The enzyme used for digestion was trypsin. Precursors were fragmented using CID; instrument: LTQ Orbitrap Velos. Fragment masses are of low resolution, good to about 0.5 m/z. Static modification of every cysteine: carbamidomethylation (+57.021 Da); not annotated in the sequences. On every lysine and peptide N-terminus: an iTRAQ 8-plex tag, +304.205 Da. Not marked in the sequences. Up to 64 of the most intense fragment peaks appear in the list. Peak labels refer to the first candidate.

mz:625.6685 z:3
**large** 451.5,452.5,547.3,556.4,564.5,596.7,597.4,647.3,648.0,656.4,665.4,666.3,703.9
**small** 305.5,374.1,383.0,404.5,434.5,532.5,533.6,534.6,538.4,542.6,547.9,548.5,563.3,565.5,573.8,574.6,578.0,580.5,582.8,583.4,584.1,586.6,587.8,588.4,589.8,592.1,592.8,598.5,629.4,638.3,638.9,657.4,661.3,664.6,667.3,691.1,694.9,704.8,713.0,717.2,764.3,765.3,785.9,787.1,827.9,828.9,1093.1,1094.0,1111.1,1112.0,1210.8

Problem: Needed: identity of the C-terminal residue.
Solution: Residue: lysine (K).

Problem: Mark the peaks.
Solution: 451.5 y(1), 703.9 b(10)-H2O²⁺, 665.4 y(3), 596.7 b(8)-H2O²⁺, 564.5 y(2), 647.3 b(9)-H2O²⁺, 547.3 b(7)-H2O²⁺, 656.4 b(9)²⁺, 556.4 b(7)²⁺, 666.3 y(3) iso1, 452.5 y(1) iso1, 584.1 y(8)-H2O²⁺, 434.5 b(1), 565.5 y(2) iso1, 563.3 b(2), 383.0 y(4)²⁺, 1210.8 b(8)

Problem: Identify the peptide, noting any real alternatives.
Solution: {"EEQM(ox)DGTVTLK": "99%"}

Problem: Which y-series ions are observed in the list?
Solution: y1, y2, y3 and y4.